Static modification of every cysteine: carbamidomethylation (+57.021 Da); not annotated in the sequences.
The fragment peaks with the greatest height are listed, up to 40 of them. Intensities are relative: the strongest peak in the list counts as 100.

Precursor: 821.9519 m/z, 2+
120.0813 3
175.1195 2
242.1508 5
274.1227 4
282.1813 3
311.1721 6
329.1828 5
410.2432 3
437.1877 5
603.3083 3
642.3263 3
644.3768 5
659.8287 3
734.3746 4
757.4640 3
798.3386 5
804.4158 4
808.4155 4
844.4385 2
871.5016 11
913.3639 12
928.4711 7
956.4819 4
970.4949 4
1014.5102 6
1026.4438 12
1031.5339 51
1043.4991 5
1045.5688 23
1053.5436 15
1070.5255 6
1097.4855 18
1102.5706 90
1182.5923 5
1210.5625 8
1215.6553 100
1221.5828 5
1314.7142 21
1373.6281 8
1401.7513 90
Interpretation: LQSVLACNIQEVLR 99%
Mods: only the fixed ones | Elemental formula: C70H123N21O22S | Calculated monoisotopic mass: 1641.8872 Da | Precursor mass error: +1.2 ppm | Share of listed intensity explained: 69% | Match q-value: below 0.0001 | Order taken from the database: L1-Q2, Q10-L13
Fragment assignments:
120.0813 3 unassigned
175.1195 2 y1
242.1508 5 b2
274.1227 4 unassigned
282.1813 3 unassigned
311.1721 6 b3-18
329.1828 5 b3
410.2432 3 b4-18
437.1877 5 unassigned
603.3083 3 unassigned
642.3263 3 unassigned
644.3768 5 y5
659.8287 3 unassigned
734.3746 4 unassigned
757.4640 3 y6
798.3386 5 unassigned
804.4158 4 unassigned
808.4155 4 unassigned
844.4385 2 unassigned
871.5016 11 y7
913.3639 12 unassigned
928.4711 7 unassigned
956.4819 4 unassigned
970.4949 4 unassigned
1014.5102 6 y8-17
1026.4438 12 unassigned
1031.5339 51 y8
1043.4991 5 unassigned
1045.5688 23 unassigned
1053.5436 15 unassigned
1070.5255 6 unassigned
1097.4855 18 unassigned
1102.5706 90 y9
1182.5923 5 unassigned
1210.5625 8 unassigned
1215.6553 100 y10
1221.5828 5 unassigned
1314.7142 21 y11
1373.6281 8 unassigned
1401.7513 90 y12

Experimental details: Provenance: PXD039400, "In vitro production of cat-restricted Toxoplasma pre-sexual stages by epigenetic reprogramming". Species in the dataset: Homo sapiens and Toxoplasma gondii RH. The sample: strain: RH AP2XII-1 mAID / AP2XI-2 mAID; material: infected human foreskin fibroblast cells; genotype: AP2XII-1 and AP2XI-2 conditional double knockdown (auxin-inducible degron); treatment: indole-3-acetic acid (AP2 depletion); time: 48 h; medium: DMEM with 10% fetal bovine serum. Proteolysis: trypsin. Instrument used: Q Exactive HF.